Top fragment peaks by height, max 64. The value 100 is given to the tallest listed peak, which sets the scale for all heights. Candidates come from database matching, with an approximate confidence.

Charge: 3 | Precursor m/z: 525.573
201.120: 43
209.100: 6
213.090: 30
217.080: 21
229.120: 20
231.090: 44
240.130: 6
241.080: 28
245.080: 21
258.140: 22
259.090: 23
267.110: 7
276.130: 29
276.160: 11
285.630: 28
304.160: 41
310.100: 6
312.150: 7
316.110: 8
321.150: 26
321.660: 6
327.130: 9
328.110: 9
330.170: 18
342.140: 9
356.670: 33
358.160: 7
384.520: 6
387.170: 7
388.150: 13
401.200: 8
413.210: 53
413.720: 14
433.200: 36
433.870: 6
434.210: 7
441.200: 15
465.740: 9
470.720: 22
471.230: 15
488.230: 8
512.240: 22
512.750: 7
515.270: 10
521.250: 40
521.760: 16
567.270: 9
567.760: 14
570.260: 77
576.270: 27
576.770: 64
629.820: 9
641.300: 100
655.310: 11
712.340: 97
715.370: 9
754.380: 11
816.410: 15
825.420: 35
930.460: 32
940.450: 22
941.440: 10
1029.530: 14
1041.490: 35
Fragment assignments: y5 = 641.300; y6 = 712.340; y4 = 570.260; y10-NH3++ = 576.770; y7++ = 413.210; y2 = 304.160; y9++ = 521.250; y3 = 433.200; y7 = 825.420; y9 = 1041.490; y6++ = 356.670; y4++ = 285.630; b2-H2O = 241.080; y10-H2O++ = 576.270; y5++ = 321.150; b2 = 259.090; y8 = 940.450; y9-H2O++ = 512.240; y8++ = 470.720; int(TD) = 217.080; b3-H2O = 388.150; int(TDLA) = 401.200; y5-H2O++ = 312.150; int(AH) = 209.100
Top candidate: EEFQTDLAAHEER 99%
Elemental formula: C66H99N19O26; Neutral mass: 1573.697 Da; Residues whose order the peaks leave open: F3-Q4, E12-R13

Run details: Organism of origin: Rattus norvegicus. Enzyme used for proteolysis: trypsin. Recorded on Q Exactive HF-X.